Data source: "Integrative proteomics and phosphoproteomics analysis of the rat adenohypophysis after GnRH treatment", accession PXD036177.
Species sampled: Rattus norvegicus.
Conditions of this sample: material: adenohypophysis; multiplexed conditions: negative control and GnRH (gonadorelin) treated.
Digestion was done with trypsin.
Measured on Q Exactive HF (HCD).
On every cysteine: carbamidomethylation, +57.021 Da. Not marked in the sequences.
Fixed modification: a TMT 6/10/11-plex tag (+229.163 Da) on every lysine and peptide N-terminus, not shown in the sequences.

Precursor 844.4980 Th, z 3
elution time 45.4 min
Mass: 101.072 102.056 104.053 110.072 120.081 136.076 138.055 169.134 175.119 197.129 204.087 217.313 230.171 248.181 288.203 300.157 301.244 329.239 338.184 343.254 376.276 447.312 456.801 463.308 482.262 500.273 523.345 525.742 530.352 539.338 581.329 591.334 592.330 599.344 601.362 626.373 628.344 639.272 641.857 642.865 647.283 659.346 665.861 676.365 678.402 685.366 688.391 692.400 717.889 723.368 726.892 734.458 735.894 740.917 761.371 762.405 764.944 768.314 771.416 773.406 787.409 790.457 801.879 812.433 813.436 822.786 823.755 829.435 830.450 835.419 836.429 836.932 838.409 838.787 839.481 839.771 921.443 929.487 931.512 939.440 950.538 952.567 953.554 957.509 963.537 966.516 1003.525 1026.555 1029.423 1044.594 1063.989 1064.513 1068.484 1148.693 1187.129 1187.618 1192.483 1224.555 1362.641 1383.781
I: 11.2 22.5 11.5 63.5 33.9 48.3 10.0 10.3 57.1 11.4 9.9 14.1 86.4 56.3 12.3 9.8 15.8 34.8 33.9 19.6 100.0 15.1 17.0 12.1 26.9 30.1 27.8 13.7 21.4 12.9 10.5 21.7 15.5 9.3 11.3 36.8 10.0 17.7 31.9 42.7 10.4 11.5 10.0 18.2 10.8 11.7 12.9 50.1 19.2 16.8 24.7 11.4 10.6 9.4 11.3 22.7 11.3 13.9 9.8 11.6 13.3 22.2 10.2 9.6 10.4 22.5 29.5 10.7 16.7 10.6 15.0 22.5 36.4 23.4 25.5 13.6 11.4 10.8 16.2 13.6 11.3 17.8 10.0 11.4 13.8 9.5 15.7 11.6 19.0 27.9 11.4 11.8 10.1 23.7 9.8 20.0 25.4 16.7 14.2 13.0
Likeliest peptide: LKPDEGGEVPVLNVSYK
Estimated probability: 99%
Modified residues: only the fixed ones
Theoretical neutral mass: 2530.4615 Da
Explained intensity: 28%
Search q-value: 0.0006
From protein: ATP-binding cassette sub-family E member 1 (Abce1, A6IYH8)
Residues: 396-412
Peak labels: 376.276 is y1, 539.338 is y2, 626.373 is y3, 839.481 is y5, 952.567 is y6, 1148.693 is y8, 343.254 is b1, 456.801 is b4++, 642.865 is b8++, 1383.781 is b9, 692.400 is b9++, 740.917 is b10++, 790.457 is b11++, 953.554 is b14++, 102.056 is imm. E, 136.076 is imm. Y, 230.171 is whole tag